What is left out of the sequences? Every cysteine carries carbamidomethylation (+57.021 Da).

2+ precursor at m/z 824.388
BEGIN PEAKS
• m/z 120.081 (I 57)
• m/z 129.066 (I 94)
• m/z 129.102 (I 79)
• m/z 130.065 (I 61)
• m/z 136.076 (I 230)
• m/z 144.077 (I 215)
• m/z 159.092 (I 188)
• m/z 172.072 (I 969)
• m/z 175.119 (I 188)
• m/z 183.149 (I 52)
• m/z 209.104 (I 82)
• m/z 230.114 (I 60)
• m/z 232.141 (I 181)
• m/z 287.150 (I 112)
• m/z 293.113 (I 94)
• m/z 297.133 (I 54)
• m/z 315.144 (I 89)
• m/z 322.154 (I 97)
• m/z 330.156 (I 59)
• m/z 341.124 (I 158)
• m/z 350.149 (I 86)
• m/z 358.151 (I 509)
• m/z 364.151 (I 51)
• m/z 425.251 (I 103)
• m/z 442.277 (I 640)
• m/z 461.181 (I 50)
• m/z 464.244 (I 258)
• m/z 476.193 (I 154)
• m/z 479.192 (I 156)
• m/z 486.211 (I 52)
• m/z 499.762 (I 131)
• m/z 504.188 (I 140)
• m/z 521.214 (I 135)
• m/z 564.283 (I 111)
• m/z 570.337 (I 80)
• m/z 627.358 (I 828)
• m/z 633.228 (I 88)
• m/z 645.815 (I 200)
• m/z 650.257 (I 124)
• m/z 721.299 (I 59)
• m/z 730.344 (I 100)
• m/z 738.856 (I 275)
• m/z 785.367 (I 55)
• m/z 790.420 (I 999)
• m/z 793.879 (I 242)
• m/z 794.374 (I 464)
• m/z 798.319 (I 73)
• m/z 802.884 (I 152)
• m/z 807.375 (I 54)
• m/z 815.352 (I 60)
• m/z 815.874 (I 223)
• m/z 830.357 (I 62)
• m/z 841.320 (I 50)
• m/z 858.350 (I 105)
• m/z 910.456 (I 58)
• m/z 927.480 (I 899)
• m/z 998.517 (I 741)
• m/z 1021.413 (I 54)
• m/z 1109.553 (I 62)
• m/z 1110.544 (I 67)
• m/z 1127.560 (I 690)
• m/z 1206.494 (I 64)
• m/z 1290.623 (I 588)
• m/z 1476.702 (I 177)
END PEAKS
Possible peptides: {"[+43.0058]-QWYEAHYGQPLGR": "very likely"}
Modified residues: carbamylation on the N-terminus
Theoretical neutral mass: 1646.7590 Da
Measured neutral mass: 1646.761 Da
Residues the ladder does not order: P10-L11
Peak assignments: 175.12 is y1, 232.14 is y2, 442.28 is y4, 570.34 is y5, 627.36 is y6, 790.42 is y7, 927.48 is y8, 464.24 is y8++, 998.52 is y9, 499.76 is y9++, 1127.56 is y10, 564.28 is y10++, 1290.62 is y11, 645.82 is y11++, 1476.70 is y12, 738.86 is y12++, 172.07 is b1, 358.15 is b2, 521.21 is b3, 650.26 is b4, 721.30 is b5, 858.35 is b6, 1021.41 is b7, 1206.49 is b9, 425.25 is y4-NH3, 910.46 is y8-NH3, 1109.55 is y10-H2O, 730.34 is y12-NH3++, 341.12 is b2-NH3, 504.19 is b3-NH3, 633.23 is b4-NH3, 841.32 is b6-NH3, 144.08 is a1, 330.16 is a2, 830.36 is a6, 815.87 is precursor-NH3++, 209.10 is int AH, 293.11 is int YE, 322.15 is int WY-CO, 350.15 is int WY, 364.15 is int YEA, 461.18 is int WYE-H2O, 479.19 is int WYE, 486.21 is int HYGQ, 136.08 is imm(Y), 159.09 is imm(W)

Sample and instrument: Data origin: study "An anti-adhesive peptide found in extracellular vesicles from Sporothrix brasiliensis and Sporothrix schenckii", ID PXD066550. Sampled organism(s): Sporothrix sp. Proteins were subjected to digestion with trypsin. Instrument and fragmentation method: Orbitrap Exploris 480, HCD.